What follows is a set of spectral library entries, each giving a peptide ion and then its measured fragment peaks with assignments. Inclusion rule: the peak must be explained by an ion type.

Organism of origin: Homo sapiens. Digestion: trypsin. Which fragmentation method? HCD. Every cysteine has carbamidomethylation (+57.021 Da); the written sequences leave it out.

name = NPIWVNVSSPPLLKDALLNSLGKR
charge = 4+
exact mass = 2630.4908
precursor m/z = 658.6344
m/e|abundance|ion
159.093|0.135|imm(W)
175.121|0.103|y1
183.151|0.070|internal PI-CO
184.110|0.047|a2
186.125|0.159|internal GK
195.078|0.046|b2-NH3
211.146|0.082|internal PI
212.105|0.114|b2
214.120|0.188|internal VN
258.162|0.148|internal WV-CO
286.158|0.071|internal WV
300.175|0.061|internal IW
307.179|0.069|b3-H2O
308.163|0.189|b3-NH3
325.190|0.370|b3
360.239|0.123|y3
397.227|0.049|internal PIW
400.201|0.112|internal WVN
421.285|0.046|internal PPLL
473.324|0.069|y4
494.244|0.092|b4-NH3
499.271|0.046|internal WVNV
511.270|0.169|b4
545.675|0.645|y15+++
549.384|0.051|internal PPLLK
560.358|0.134|y5
574.686|0.050|y16+++
593.315|0.079|b5-NH3
607.868|0.072|y11++
610.340|0.173|b5
664.411|0.106|y12++
674.400|0.309|y6
707.356|0.048|b6-NH3
720.955|0.063|y13++
724.383|0.267|b6
769.482|0.541|y14++
787.485|0.169|y7
809.499|0.059|y15-NH3++
818.008|1.000|y15++
823.454|0.139|b7
861.525|0.349|y16++
892.476|0.058|b8-H2O
896.536|0.062|y17-NH3++
900.570|0.066|y8
905.042|0.490|y17++
954.575|0.116|y18++
971.607|0.122|y9
979.501|0.048|b9-H2O
1011.599|0.183|y19++
1061.130|0.051|y20++
1086.637|0.171|y10
1214.734|0.114|y11
1327.812|0.049|y12
Certainty: secure, 99%

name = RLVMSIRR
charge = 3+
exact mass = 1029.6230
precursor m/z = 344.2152
m/e|abundance|ion
112.087|0.147|imm(R-NH3)
157.108|0.078|y1-H2O
158.092|0.073|y1-NH3
173.128|0.084|internal SI-CO
175.119|0.691|y1
201.123|0.068|internal SI
222.656|0.065|y3++
242.198|0.061|a2
253.166|0.038|b2-NH3
270.193|0.262|b2
314.193|0.130|y2-NH3
331.692|0.077|y5++
338.211|0.228|prec-H2O+++
338.540|1.000|prec-NH3+++
341.266|0.242|a3
352.235|0.085|b3-NH3
369.261|0.717|b3
381.226|0.272|y6++
427.278|0.150|y3-NH3
428.763|0.261|b7++
437.768|0.829|y7++
472.305|0.066|a4
500.302|0.180|b4
514.310|0.553|y4-NH3
531.336|0.093|y4
569.324|0.068|b5-H2O
587.336|0.161|b5
645.353|0.175|y5-NH3
700.419|0.066|b6
744.423|0.078|y6-NH3
Certainty: secure, 99%